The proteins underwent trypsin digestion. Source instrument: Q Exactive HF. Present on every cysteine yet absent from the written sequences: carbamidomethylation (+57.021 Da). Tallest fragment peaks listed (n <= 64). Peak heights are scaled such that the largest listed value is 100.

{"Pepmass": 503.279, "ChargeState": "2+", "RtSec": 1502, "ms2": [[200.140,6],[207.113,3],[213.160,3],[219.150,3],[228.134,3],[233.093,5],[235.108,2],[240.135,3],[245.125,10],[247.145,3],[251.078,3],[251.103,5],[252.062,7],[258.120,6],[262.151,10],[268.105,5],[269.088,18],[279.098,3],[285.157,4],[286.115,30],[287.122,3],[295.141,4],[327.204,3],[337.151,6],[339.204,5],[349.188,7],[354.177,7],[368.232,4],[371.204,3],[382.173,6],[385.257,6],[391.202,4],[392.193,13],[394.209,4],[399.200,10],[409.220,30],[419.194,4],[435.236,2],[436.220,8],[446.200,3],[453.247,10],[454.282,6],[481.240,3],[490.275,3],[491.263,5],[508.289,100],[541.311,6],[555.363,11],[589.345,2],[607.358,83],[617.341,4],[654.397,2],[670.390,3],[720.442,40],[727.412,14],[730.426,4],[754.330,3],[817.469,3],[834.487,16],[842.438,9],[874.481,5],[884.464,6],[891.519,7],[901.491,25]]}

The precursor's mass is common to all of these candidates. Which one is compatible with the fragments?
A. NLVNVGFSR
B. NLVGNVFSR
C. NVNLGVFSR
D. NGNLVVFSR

Best fit: D
Matches (b and y ions) = 5 for A, 6 for B, 4 for C and 8 for D.

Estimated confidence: 99%
Marked peaks:
mz,ion
200.14,int NL-CO
207.11,int FS-CO
213.16,int LV
219.15,int VF-CO
228.13,int NL
235.11,int FS
245.13,y2-NH3
247.15,int VF
258.12,a3
262.15,y2
268.11,b3-H2O
269.09,b3-NH3
285.16,int GNL
286.12,b3
327.20,int NLV
371.20,a4
382.17,b4-NH3
392.19,y3-NH3
399.20,b4
409.22,y3
481.24,b5-NH3
490.28,y4-H2O
491.26,y4-NH3
508.29,y4
589.35,y5-H2O
607.36,y5
720.44,y6
834.49,y7
874.48,y8-NH3